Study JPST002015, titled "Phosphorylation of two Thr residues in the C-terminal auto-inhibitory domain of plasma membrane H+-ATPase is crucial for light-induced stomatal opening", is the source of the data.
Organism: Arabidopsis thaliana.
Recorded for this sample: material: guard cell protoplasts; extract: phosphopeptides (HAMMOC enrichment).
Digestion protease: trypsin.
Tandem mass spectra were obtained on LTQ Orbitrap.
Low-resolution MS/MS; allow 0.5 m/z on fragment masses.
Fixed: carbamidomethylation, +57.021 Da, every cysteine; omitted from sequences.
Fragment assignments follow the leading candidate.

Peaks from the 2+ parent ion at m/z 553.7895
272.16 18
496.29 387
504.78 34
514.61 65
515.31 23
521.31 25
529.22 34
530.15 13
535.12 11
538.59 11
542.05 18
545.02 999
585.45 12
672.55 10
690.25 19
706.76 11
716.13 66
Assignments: prec-H2O 2+ 545.02
Leading candidate: QLS[Phospho]LGGAKPR
Confidence: good
Modified residues: phosphorylation on S3; Elemental formula: C44H80N15O16P; Theoretical neutral mass: 1105.5645 Da; Matched intensity: 57%; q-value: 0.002; Residues the ladder does not order: Q1-R10